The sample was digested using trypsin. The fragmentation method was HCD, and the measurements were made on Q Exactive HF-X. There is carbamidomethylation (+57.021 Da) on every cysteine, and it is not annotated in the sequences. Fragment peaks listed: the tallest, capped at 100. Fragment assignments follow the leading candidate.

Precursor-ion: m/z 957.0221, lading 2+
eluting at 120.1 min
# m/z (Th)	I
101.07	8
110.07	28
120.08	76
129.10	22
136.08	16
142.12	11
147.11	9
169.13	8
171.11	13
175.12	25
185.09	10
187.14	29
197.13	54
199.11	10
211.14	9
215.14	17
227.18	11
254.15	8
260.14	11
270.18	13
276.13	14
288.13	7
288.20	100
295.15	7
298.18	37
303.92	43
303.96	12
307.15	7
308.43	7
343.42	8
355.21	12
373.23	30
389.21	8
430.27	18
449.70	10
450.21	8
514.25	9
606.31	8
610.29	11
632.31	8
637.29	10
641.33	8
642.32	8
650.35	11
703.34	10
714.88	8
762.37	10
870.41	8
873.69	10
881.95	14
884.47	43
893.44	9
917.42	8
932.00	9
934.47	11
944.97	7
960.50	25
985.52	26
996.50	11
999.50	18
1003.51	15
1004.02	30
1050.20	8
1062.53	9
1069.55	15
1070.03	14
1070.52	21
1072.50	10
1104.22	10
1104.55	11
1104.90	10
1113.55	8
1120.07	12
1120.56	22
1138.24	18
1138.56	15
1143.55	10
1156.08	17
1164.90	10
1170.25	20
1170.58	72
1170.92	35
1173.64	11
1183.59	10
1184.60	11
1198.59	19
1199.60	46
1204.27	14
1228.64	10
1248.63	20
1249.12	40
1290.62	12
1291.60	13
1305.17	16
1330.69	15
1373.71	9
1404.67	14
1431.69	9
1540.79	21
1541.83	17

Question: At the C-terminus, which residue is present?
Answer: Arginine [R].

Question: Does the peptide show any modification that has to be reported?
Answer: Modifications to report: none.

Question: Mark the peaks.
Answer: 175.12 [y1+] | 884.47 [y8+] | 999.50 [y9+] | 1070.52 [y10+] | 1183.59 [y11+] | 1330.69 [y12+] | 1540.79 [y14+] | 260.14 [b2+] | 373.23 [b3+] | 355.21 [b3-H2O+] | 120.08 [imm F] | 1184.60 [y11+ iso1]

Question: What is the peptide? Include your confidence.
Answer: MKLPIFIADAFTATAFR
Match confidence: 99%

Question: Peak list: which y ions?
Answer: y1, y8, y9, y10, y11, y12 and y14.